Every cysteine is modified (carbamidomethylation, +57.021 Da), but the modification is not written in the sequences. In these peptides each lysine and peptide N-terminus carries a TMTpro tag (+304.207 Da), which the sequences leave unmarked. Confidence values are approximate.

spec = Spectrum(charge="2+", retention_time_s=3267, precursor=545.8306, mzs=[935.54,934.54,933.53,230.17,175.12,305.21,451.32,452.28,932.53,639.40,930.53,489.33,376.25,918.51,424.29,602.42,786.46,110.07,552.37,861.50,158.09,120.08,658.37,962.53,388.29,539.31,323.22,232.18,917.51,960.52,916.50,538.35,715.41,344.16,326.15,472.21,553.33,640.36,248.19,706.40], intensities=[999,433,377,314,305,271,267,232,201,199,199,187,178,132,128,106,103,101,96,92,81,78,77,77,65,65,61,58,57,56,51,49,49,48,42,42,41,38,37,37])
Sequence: ALLQGER
Probability correct: 98%
PTMs: only the fixed ones | Elemental formula: C41[13C]7H84N12[15N]2O14 | Monoisotopic mass: 1089.6467 Da | Matched intensity: 21% | Bond coverage: 4 of 6 | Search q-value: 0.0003 | Protein: Pleckstrin homology-like domain family B member 1 (Phldb1, Q6PDH0) | Location: 758-764 | Protein's organism: Mus musculus | Stretches of unproven order: Q4-E6
Peak assignments: 158.09 y1-NH3+; 175.12 y1+; 305.21 whole tag; 344.16 y3-NH3+; 376.25 b1+; 472.21 y4-NH3+; 489.33 b2+; 602.42 b3+; 715.41 y6+

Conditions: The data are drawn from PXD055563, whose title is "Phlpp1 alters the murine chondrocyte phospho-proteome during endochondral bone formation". Sample organism: Mus musculus. Sample details: material: chondrocytes; extract: total protein (unenriched); fraction: 05. Digestion of the proteins employed trypsin. Instrument: Orbitrap Fusion Lumos.